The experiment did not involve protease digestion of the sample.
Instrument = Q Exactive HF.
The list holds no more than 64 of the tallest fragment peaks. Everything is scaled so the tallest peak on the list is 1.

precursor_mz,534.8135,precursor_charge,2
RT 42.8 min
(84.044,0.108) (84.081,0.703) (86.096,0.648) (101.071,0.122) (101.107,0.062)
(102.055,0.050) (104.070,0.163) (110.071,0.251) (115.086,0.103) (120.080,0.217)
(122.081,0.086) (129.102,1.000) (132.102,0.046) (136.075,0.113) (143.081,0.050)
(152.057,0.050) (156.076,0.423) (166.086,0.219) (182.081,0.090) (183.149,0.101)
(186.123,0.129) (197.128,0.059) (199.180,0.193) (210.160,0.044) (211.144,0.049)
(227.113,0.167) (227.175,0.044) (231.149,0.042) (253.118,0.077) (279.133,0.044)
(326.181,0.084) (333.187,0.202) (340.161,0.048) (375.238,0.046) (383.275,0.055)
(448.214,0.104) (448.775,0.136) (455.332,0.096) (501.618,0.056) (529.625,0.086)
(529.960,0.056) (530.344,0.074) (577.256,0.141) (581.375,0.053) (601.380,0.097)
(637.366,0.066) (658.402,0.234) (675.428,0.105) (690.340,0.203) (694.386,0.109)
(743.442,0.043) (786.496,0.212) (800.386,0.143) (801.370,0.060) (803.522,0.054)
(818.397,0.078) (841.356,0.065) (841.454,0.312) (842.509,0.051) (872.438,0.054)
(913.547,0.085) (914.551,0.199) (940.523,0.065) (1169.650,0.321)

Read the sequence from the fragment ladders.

For precursor m/z 534.8135 and charge 2+: neutral mass 1067.612 Da.

From a start of water plus a proton (19.018), the y ions read from the C-terminal end:
y1 156.076: +137.058 = H
y2 227.113: +71.037 = A
y3 326.181: +99.068 = V
y ion 637.366: +311.185 = a gap of unknown composition
y ion 694.386: +57.020 = G
y ion 841.454: +147.068 = F
y ion 940.523: +99.069 = V
From: last y ion; to: whole peptide (MH+); difference: 128.10 = K

For the b series, read from the N-terminus and start from a proton (1.007):
b ion 375.238: +374.231 = a gap of unknown composition
b ion 743.442: +368.204 = a gap of unknown composition
b ion 842.509: +99.067 = V
b ion 913.547: +71.038 = A
From: last b ion; to: whole peptide (MH+ - H2O); difference: 137.06 = H

Result: KVFG{311.185}VAH, incomplete where a mass is shown.

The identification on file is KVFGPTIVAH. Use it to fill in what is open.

Gap 311.185 -> PTI (311.185)
Whole peptide: calculated 1067.613 Da, measured 1067.612.

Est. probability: 99%
Ions assigned: 156.076 y1, 227.113 y2, 326.181 y3, 637.366 y6, 694.386 y7, 841.454 y8, 940.523 y9, 375.238 b3, 743.442 b7, 842.509 b8, 913.547 b9, 210.160 b2-H2O, 211.144 b2-NH3, 101.107 a1, 84.081 K-NH3 immonium, 86.096 L/I immonium, 110.071 H immonium, 120.080 F immonium